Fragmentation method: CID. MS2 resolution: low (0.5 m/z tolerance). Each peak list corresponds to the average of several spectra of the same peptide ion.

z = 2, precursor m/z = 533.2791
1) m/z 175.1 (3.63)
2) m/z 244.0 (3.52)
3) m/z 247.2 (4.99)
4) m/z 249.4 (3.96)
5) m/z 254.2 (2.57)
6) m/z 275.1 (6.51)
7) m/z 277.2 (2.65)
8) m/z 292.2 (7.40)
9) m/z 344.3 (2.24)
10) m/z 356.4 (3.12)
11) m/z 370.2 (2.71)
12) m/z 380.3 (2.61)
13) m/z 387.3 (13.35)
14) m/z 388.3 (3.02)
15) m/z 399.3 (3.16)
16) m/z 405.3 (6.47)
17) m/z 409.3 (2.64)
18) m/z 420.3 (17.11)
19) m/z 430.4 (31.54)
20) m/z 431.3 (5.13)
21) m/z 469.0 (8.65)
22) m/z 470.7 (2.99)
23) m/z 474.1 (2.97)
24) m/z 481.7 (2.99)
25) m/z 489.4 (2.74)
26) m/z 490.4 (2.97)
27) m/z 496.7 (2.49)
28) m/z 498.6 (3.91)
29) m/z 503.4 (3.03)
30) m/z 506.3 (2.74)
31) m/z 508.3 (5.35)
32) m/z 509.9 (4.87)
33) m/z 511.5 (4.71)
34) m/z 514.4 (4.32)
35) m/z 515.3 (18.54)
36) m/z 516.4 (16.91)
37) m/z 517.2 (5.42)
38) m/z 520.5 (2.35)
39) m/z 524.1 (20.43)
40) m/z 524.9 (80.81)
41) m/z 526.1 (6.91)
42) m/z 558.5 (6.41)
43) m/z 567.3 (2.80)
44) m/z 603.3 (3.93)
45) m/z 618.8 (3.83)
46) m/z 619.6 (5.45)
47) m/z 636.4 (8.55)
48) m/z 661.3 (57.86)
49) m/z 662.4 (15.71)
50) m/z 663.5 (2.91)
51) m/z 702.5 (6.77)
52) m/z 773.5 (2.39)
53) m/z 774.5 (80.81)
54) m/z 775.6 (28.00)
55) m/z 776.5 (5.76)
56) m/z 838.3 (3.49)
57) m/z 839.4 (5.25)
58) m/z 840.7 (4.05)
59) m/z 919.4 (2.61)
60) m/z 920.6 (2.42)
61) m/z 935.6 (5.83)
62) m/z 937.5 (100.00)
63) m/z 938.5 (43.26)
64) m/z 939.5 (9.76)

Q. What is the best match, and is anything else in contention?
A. KYICQPTGR - 0.99

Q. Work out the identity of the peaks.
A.
* 937.5 = y8
* 774.5 = y7
* 661.3 = y6
* 938.5 = y8 13C
* 430.4 = y4
* 775.6 = y7 13C
* 524.1 = precursor-H2O++
* 662.4 = y6 13C
* 387.3 = b3-H2O
* 636.4 = b5
* 292.2 = b2
* 275.1 = b2-NH3
* 405.3 = b3
* 508.3 = b4
* 431.3 = y4 13C
* 175.1 = y1
* 490.4 = b4-H2O

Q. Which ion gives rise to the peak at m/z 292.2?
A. The ion at m/z 292.2 is b2, corresponding to the first 2 residues (KY), charge 1+.

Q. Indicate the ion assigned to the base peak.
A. The ion y8 accounts for m/z 937.5: the last 8 residues (YICQPTGR), charge 1+.

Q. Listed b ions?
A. b2, b3, b4 and b5.